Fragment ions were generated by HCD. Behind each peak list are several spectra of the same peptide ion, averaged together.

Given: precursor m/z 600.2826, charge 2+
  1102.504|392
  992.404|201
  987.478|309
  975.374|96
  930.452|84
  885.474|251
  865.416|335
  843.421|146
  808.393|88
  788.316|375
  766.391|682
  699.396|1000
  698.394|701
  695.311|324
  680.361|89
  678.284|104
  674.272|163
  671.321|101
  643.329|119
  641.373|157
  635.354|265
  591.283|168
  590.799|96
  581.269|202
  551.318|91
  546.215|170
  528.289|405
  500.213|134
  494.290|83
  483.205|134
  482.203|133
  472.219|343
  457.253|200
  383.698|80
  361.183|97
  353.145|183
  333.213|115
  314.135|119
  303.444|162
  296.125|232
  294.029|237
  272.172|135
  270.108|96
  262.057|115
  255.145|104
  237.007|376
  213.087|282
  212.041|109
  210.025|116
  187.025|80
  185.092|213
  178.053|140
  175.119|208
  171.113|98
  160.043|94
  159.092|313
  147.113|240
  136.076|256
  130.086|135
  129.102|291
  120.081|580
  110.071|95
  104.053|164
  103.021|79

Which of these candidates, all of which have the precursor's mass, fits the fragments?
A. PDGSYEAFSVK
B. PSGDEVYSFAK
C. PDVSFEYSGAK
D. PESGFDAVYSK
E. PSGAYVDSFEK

Final answer: A, PDGSYEAFSVK. Matches (b and y ions) = 10 for A, 4 for B, 4 for C, 3 for D and 3 for E.

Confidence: 0.99
What each peak is: 120.08: imm. F; 129.10: y(1)-H2O; 130.09: y(1)-NH3; 136.08: imm. Y; 147.11: y(1); 185.09: a(2); 213.09: b(2); 270.11: b(3); 333.21: y(3); 551.32: y(5); 680.36: y(6); 843.42: y(7); 930.45: y(8); 987.48: y(9); 1102.50: y(10)